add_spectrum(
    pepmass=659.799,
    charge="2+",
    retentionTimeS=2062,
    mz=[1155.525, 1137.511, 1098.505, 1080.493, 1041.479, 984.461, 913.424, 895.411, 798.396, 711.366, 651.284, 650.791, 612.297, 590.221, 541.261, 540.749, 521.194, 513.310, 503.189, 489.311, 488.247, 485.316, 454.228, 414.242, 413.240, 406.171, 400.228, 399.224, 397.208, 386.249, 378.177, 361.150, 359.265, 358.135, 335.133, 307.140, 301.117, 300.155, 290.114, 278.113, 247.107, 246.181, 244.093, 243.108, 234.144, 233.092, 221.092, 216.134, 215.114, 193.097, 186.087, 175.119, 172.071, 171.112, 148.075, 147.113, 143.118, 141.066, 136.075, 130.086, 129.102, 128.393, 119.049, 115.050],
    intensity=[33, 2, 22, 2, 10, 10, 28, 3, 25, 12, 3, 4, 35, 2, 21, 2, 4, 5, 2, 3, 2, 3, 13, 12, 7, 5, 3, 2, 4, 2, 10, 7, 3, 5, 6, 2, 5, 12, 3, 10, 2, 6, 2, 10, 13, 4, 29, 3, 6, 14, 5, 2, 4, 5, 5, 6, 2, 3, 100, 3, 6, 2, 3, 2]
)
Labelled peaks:
147.113	y1
234.144	y2
397.208	y3
454.228	y4
541.261	y5
612.297	y6
711.366	y7
798.396	y8
913.424	y9
984.461	y10
1041.479	y11
1098.505	y12
1155.525	y13
221.092	b2
278.113	b3
335.133	b4
406.171	b5
521.194	b6
129.102	y1-H2O
130.086	y1-NH3
216.134	y2-H2O
895.411	y9-H2O
1080.493	y12-H2O
540.749	y12-H2O²⁺
1137.511	y13-H2O
503.189	b6-H2O
590.221	b7-H2O
193.097	a2
307.140	a4
378.177	a5
650.791	parent-H2O²⁺
651.284	parent-NH3²⁺
115.050	int. GG
143.118	int. VA-CO
171.112	int. VA
172.071	int. GGG
186.087	int. GGA
243.108	int. GGGA
244.093	int. GAN(deam)
136.075	immonium Y
What it could be: {"YGGGAN(deam)SVASGYSK": "99%"}
Matched intensity: 82%
Bond coverage: 13 of 13
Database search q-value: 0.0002
Precursor neutral mass: 1317.583 Da
Residues whose order the peaks leave open: none

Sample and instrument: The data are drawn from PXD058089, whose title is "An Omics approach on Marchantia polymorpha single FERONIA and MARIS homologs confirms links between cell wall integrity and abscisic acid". This one is from Marchantia polymorpha. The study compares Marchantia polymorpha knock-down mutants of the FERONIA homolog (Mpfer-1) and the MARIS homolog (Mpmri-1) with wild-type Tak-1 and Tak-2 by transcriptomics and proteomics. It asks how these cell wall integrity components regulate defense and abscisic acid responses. Recorded for this sample: run type: fraction series; material: thallus with rhizoids; pooled conditions: Tak-1, Tak-2, Mpfer-1, Mpmri-1; extract: strong cation exchange fractionation; fraction: SCX fraction 5. The proteins were cleaved with trypsin. Mass spectrometer: Q Exactive Plus. Fragmentation method: HCD.